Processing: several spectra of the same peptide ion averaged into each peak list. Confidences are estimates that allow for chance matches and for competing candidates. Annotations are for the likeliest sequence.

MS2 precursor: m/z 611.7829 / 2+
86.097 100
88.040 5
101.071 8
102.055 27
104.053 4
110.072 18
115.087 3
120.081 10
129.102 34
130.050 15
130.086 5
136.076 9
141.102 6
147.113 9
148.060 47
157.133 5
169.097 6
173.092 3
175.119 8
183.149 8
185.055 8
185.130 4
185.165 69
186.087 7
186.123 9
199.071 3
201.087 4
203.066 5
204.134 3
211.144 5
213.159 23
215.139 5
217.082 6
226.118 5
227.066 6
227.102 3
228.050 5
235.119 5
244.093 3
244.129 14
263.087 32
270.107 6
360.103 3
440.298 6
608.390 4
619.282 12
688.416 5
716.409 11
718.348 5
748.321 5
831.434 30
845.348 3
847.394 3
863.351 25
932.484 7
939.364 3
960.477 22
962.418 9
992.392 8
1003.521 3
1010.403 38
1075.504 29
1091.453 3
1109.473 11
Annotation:
148.060,y1+
263.087,y2+
939.364,y7+
1010.403,y8+
1109.473,y9+
213.159,b2+
440.298,b4+
716.409,b6+
831.434,b7+
960.477,b8+
1075.504,b9+
130.050,y1-H2O+
992.392,y8-H2O+
1091.453,y9-H2O+
185.165,a2+
688.416,a6+
932.484,a8+
360.103,int(DED)
86.097,imm. L/I
88.040,imm. D
102.055,imm. E
120.081,imm. F
What it could be:
1) IVARFEDEDE (confidence 0.99)
Modified residues: none | Elemental formula: C52H79N13O21 | Calculated monoisotopic mass: 1221.5513 Da | Explained intensity: 63% | Backbone bonds with an ion: 8 of 9 | From protein: UPF0181 protein YoaH (yoaH, P67338) | Protein positions: 50-59 | Residues whose order the peaks leave open: F5-E6

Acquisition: Taxonomy: Escherichia coli. Ion dissociation was performed by HCD.